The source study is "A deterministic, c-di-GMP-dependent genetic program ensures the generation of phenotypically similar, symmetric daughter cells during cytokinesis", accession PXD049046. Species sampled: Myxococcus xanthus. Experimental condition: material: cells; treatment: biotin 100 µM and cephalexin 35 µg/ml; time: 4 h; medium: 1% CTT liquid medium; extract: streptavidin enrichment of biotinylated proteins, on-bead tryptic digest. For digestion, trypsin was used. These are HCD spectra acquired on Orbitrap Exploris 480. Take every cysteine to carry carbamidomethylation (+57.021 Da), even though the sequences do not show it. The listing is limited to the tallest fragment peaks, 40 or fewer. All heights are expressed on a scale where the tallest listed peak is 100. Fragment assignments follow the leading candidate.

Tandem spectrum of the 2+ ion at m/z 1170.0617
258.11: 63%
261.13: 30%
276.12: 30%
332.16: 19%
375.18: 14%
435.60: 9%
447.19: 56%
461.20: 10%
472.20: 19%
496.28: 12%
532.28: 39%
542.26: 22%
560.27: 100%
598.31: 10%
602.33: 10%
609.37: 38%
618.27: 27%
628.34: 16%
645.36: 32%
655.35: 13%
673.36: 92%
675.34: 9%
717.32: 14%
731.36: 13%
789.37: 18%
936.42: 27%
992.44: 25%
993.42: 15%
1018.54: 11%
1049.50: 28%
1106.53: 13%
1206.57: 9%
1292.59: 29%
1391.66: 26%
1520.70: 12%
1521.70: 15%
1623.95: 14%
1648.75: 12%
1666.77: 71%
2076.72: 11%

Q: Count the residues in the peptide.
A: 21 residues.

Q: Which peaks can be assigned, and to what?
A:
| m/z | ion |
|---|---|
| 276.12 | y2 |
| 375.18 | y3 |
| 618.27 | y6 |
| 731.36 | y7 |
| 992.44 | y9 |
| 1206.57 | y11 |
| 1666.77 | y15 |
| 261.13 | b2 |
| 332.16 | b3 |
| 447.19 | b4 |
| 560.27 | b5 |
| 673.36 | b6 |
| 1018.54 | b9 |
| 258.11 | y2-H2O |
| 1648.75 | y15-H2O |
| 542.26 | b5-H2O |
| 655.35 | b6-H2O |
| 532.28 | a5 |
| 645.36 | a6 |
| 461.20 | internal-PTFD |

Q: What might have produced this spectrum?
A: M(ox)LADLIPTFDTINM(ox)IGGEVEQ - 0.99

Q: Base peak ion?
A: The ion b5 accounts for m/z 560.27: the first 5 residues (MLADL), charge 1+.

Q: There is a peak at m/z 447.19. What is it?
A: At m/z 447.19 the ion is b4, which denotes the first 4 residues (MLAD), charge 1+.

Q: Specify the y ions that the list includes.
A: y2, y3, y6, y7, y9, y11 and y15.

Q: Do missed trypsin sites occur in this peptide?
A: The peptide contains none.